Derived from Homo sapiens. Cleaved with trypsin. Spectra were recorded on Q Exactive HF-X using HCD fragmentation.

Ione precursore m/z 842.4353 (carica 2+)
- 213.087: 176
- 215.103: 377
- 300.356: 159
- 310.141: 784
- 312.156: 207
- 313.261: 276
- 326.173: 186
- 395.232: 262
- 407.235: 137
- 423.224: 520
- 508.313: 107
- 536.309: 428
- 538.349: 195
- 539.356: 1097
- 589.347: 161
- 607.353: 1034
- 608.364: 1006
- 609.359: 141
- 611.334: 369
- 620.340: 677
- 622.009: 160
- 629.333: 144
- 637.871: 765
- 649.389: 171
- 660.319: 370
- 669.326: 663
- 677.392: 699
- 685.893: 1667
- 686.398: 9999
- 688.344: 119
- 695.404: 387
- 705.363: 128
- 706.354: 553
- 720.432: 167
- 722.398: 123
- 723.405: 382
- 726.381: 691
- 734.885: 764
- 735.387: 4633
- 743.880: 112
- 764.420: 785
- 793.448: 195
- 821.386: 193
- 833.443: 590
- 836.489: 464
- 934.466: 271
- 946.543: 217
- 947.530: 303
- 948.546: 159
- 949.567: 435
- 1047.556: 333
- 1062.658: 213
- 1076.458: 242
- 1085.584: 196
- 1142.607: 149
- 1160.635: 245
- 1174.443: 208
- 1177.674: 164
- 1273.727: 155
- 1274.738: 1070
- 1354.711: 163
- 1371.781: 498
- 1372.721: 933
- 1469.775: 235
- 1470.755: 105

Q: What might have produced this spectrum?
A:
* DVPPDILLDS[Phospho]PER[Label:13C(6)]K[Label:2H(4)] | 99%

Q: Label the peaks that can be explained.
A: 313.261 y(2) +R[Label:13C(6)]K[Label:2H(4)] | 539.356 y(4) +PE | 706.354 y(5) +S[Phospho] | 821.386 y(6) +D | 934.466 y(7) +L | 1047.556 y(8) +L | 1160.635 y(9) +I | 1372.721 y(11) +PD | 1469.775 y(12) +P | 735.387 y(12)++ | 215.103 b(2) +DV | 312.156 b(3) +P | 688.344 y(5)-H2O | 723.405 y(6)-H3PO4 | 836.489 y(7)-H3PO4 | 949.567 y(8)-H3PO4 | 1062.658 y(9)-H3PO4 | 1177.674 y(10)-H3PO4 | 589.347 y(10)-H3PO4++ | 629.333 y(10)-H2O++ | 1274.738 y(11)-H3PO4 | 1354.711 y(11)-H2O | 637.871 y(11)-H3PO4++ | 1371.781 y(12)-H3PO4 | 686.398 y(12)-H3PO4++ | 726.381 y(12)-H2O++ | 793.448 precursor-H3PO4++ | 213.087 int. PD | 310.141 int. PPD | 326.173 int. PDI | 423.224 int. PPDI | 536.309 int. PPDIL | 649.389 int. PPDILL

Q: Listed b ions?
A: b2 and b3.

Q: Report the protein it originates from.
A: Nipped-B-like protein (NIPBL, Q6KC79), residues 309 to 322.

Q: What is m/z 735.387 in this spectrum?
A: The identity of the m/z 735.387 peak is y(12)++: the last 12 residues (PPDILLDSPERK), charge 2+.